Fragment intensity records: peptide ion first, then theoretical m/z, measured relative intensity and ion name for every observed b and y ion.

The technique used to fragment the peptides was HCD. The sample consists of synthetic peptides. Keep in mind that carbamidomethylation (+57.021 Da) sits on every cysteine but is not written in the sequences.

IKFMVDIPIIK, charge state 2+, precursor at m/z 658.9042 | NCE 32
147.113: 0.114 [y1+]
242.186: 0.410 [b2+]
260.197: 0.180 [y2+]
373.281: 0.015 [y3+]
389.255: 0.238 [b3+]
470.334: 1.000 [y4+]
472.767: 0.012 [b8++]
520.295: 0.034 [b4+]
583.418: 0.310 [y5+]
602.362: 0.321 [y10++]
619.364: 0.030 [b5+]
698.445: 0.189 [y6+]
734.391: 0.067 [b6+]
797.513: 0.256 [y7+]
847.475: 0.078 [b7+]
928.554: 0.349 [y8+]
944.527: 0.045 [b8+]
1057.611: 0.068 [b9+]
1075.622: 0.809 [y9+]
1170.696: 0.007 [b10+]
1203.717: 0.019 [y10+]

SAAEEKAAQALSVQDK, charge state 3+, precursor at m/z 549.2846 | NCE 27
147.113: 0.022 [y1+]
159.076: 0.354 [b2+]
230.114: 0.085 [b3+]
262.140: 0.036 [y2+]
288.653: 0.011 [y5++]
345.195: 0.040 [y6++]
359.156: 0.019 [b4+]
379.688: 0.008 [b8++]
380.714: 0.003 [y7++]
390.198: 0.049 [y3+]
443.717: 0.058 [b9++]
444.743: 0.016 [y8++]
479.235: 0.064 [b10++]
488.199: 0.017 [b5+]
489.267: 0.072 [y4+]
535.777: 0.007 [b11++]
576.299: 0.369 [y5+]
579.293: 0.010 [b12++]
579.828: 0.049 [y11++]
616.294: 0.009 [b6+]
644.349: 0.147 [y12++]
687.331: 0.025 [b7+]
689.383: 0.184 [y6+]
708.870: 0.218 [y13++]
744.389: 1.000 [y14++]
758.368: 0.059 [b8+]
760.420: 0.178 [y7+]
779.907: 0.048 [y15++]
886.427: 0.033 [b9+]
888.479: 0.034 [y8+]
957.464: 0.069 [b10+]
959.516: 0.044 [y9+]
1030.553: 0.046 [y10+]
1070.548: 0.003 [b11+]

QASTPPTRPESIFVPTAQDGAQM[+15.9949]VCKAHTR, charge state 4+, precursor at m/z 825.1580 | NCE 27
175.119: 0.058 [y1+]
200.103: 0.147 [b2+]
287.135: 0.065 [b3+]
596.282: 0.351 [y16+++]
633.328: 0.056 [b12++]
637.808: 0.086 [y11++]
678.328: 0.044 [y18+++]
695.322: 0.048 [y12++]
706.862: 0.074 [b13++]
772.388: 0.082 [y6+]
794.870: 0.055 [y14++]
804.923: 0.167 [b15++]
845.393: 0.069 [y15++]
893.920: 1.000 [y16++]
938.466: 0.125 [y25+++]
938.790: 0.161 [b26+++]
943.454: 0.065 [y17++]
962.469: 0.047 [b27+++]
970.816: 0.493 [y26+++]
1004.499: 0.089 [y27+++]
1012.508: 0.091 [b19++]
1016.988: 0.050 [y18++]
1033.510: 0.302 [y28+++]
1274.609: 0.053 [y11+]